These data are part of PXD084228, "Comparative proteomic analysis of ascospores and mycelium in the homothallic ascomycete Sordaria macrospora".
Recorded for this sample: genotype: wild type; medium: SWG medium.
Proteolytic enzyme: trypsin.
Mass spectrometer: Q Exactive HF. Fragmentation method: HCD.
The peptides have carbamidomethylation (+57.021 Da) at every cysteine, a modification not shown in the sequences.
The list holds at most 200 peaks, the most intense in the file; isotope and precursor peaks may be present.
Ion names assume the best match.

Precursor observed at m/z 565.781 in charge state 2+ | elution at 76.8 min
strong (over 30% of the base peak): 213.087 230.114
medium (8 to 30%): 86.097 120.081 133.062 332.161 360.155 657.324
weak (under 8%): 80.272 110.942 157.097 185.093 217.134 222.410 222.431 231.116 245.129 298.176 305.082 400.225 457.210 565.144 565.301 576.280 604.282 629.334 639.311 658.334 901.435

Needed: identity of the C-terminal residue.
Asparagine, i.e. N.

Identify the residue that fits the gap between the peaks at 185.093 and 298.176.
Here the gap is 113.083, a match for leucine or isoleucine (L/I) with its residue mass of 113.084.

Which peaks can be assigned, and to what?
* 133.06 = y1
* 230.11 = y2
* 185.09 = b2
* 298.18 = b3
* 657.32 = b6
* 901.44 = b8
* 213.09 = y2-NH3
* 360.16 = y3-NH3
* 457.21 = y4-NH3
* 604.28 = y5-NH3
* 639.31 = b6-H2O
* 157.10 = a2
* 629.33 = a6
* 217.13 = internal-FP-CO
* 245.13 = internal-FP
* 86.10 = imm L/I
* 120.08 = imm F
* 231.12 = y2 isotope

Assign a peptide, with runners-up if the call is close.
SPLPDFPFPN (0.99)

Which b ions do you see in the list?
b2, b3, b6 and b8.

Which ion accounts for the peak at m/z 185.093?
The ion b2 accounts for m/z 185.093: the first 2 residues (SP), charge 1+.

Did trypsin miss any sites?
None were missed.

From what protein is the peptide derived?
2,3-bisphosphoglycerate-independent phosphoglycerate mutase (SMACR_03693, A0A8S9A4J1), residues 279 to 288.